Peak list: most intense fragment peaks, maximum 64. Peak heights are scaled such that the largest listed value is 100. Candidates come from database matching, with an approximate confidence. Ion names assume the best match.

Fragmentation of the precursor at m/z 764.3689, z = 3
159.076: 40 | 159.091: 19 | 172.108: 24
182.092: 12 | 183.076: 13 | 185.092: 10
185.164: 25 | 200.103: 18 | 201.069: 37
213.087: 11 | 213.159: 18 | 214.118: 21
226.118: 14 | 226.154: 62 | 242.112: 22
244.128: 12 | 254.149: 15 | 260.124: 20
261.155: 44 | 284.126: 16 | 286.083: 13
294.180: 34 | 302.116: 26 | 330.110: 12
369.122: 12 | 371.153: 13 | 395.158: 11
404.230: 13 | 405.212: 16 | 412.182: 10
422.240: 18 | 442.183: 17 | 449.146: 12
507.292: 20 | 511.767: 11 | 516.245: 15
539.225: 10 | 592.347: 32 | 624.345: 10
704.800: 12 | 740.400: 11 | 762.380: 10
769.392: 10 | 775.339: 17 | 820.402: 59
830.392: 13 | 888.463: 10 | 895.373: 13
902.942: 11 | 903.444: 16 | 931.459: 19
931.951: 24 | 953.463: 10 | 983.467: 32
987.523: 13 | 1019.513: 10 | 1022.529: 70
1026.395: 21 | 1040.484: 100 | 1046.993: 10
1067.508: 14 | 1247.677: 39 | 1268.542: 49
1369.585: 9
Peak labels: 261.155 [y2 +NK], 507.292 [y4 +FV], 254.149 [y4++], 769.392 [y6 +FD], 1022.529 [y9 +PGV], 511.767 [y9++], 1247.677 [y11 +PK], 624.345 [y11++], 902.942 [y15++], 931.459 [y16++ +G], 200.103 [b2 +QA], 244.128 [y2-NH3], 182.092 [b2-H2O], 183.076 [b2-NH3], 284.126 [b3-NH3], 412.182 [b4-H2O], 1026.395 [b9-H2O], 172.108 [a2], 516.245 [internal PGVFD], 903.444 [y15++ isotope]
Ranking:
1. QATEGPC(nem)TMPKPGVFDFVNK (strong, 90%)
PTMs: N-ethylmaleimide on C7
Elemental formula: C102H155N25O31S2
Precursor mass error: +3.8 ppm
Explained intensity: 30%
Bond coverage: 8 of 19
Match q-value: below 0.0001
From protein: Enoyl-CoA delta isomerase 2 (Eci2, Q5XIC0)
Species: Rattus norvegicus
Neutral mass: 2290.085 Da
Residues the ladder does not order: Q1-A2, T3-E4, P6-M9, P10-K11, P12-V14, F15-D16, F17-V18, N19-K20

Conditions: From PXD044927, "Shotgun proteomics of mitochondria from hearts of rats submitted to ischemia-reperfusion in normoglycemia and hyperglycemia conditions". The sample under study is from Rattus norvegicus. Digested with trypsin. MS instrument: Q Exactive HF.